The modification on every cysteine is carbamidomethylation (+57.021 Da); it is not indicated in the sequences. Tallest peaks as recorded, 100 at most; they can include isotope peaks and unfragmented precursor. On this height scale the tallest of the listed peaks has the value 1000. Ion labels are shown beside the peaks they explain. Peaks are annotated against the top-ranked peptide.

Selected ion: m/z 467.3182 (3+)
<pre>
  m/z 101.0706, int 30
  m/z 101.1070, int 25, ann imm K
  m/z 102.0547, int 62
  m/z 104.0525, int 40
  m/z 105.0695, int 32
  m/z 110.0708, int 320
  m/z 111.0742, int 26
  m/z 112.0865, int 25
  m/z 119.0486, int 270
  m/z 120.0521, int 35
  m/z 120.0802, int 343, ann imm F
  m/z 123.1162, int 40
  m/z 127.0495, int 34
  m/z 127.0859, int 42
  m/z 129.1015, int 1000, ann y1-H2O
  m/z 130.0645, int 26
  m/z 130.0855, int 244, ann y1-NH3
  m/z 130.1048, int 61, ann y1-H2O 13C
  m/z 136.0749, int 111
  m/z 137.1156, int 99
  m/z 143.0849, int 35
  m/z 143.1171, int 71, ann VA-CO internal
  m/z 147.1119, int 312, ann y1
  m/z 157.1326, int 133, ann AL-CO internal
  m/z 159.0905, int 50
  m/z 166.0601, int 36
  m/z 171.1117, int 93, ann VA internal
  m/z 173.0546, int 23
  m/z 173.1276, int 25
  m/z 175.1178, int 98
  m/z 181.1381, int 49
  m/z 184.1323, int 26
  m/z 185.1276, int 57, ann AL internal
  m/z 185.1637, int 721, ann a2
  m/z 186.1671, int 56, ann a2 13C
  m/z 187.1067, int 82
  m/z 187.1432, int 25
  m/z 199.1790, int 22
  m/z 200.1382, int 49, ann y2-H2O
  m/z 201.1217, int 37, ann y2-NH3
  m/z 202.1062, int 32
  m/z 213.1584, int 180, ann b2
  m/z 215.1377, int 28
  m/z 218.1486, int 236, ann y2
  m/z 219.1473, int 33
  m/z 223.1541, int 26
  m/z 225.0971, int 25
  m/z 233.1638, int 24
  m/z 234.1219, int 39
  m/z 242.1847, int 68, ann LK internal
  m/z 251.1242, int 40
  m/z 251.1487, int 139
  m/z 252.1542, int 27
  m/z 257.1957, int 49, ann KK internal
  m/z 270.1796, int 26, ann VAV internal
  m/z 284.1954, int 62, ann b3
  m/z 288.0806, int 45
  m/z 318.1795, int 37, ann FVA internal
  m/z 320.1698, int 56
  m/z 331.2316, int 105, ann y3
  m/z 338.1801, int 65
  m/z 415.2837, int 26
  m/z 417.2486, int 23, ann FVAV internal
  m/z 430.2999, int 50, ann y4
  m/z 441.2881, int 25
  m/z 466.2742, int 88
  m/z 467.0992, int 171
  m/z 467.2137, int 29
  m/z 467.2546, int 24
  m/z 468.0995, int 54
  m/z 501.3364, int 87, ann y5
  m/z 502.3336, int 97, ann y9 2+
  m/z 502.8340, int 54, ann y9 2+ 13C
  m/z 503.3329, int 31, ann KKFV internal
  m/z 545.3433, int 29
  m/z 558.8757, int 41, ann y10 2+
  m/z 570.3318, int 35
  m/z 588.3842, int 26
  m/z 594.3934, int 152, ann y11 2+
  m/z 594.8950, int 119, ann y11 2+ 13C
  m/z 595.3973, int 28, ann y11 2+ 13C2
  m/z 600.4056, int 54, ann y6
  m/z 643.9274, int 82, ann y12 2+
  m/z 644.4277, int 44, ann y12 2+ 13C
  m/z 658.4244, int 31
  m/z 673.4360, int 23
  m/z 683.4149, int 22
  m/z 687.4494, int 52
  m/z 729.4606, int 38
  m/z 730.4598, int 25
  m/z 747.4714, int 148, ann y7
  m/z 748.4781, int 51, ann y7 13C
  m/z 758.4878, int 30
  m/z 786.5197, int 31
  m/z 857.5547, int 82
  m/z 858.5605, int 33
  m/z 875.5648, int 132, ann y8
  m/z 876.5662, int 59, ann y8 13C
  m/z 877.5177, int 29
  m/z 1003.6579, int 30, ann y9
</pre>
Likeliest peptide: LVALKKFVAVLAK - 99%
Share of listed intensity explained: 63%
Protein's organism: Homo sapiens
Measured neutral mass: 1398.933 Da
Residues whose order the peaks leave open: none

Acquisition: The sample material stems from Homo sapiens. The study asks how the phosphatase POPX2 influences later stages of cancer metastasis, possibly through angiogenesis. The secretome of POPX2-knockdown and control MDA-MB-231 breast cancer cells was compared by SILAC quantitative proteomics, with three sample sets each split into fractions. Experimental condition: strain: MDA-MB-231; material: conditioned medium (secretome); method: SILAC, Q Exactive. Proteins were subjected to digestion with trypsin. The data were collected using HCD fragmentation.